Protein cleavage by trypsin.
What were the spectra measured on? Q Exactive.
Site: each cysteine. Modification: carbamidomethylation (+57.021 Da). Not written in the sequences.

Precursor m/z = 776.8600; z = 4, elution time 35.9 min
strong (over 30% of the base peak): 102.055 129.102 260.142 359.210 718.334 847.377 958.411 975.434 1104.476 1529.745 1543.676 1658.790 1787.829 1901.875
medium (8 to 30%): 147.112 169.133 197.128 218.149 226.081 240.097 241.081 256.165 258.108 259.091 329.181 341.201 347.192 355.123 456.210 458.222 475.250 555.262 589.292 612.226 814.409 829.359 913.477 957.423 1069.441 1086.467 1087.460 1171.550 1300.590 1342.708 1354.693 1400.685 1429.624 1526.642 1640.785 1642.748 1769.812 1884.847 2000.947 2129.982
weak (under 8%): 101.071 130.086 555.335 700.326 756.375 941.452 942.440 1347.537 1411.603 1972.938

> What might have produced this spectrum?
#1 MKVPVSGDVKEETEEENVEQEENQEAK: 99%

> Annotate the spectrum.
101.071 imm(Q), 102.055 imm(E), 129.102 y1-H2O, 130.086 y1-NH3, 147.112 y1, 169.133 int VP-CO, 197.128 int VP, 218.149 y2, 240.097 int EQ-H2O, 241.081 int EE-H2O, 258.108 int EQ, 259.091 int EE, 260.142 b2, 329.181 y3-H2O, 341.201 b3-H2O, 347.192 y3, 359.210 b3, 456.210 int PVSGD, 458.222 y4-NH3, 475.250 y4, 555.335 b5, 589.292 y5, 700.326 y6-H2O, 718.334 y6, 756.375 b14-H2O^2, 814.409 b8, 829.359 y7-H2O, 847.377 y7, 913.477 b9, 942.440 b17-H2O^2, 957.423 y8-H2O, 958.411 y8-NH3, 975.434 y8, 1086.467 y9-H2O, 1104.476 y9, 1529.745 b14, 1640.785 b15-H2O, 1658.790 b15, 1769.812 b16-H2O, 1787.829 b16, 1884.847 b17-NH3, 1901.875 b17, 1972.938 a18, 2000.947 b18, 2129.982 b19

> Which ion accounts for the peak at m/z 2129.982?
m/z 2129.982 is due to b19, that is, the first 19 residues (MKVPVSGDVKEETEEENVE), charge 1+.

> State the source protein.
Nebulette (Nebl, Q0II04), residues 1 to 27.

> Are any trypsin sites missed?
The number of missed sites is 2: after K2 and K10.

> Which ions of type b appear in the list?
b2, b3, b5, b8, b9, b14, b15, b16, b17, b18 and b19.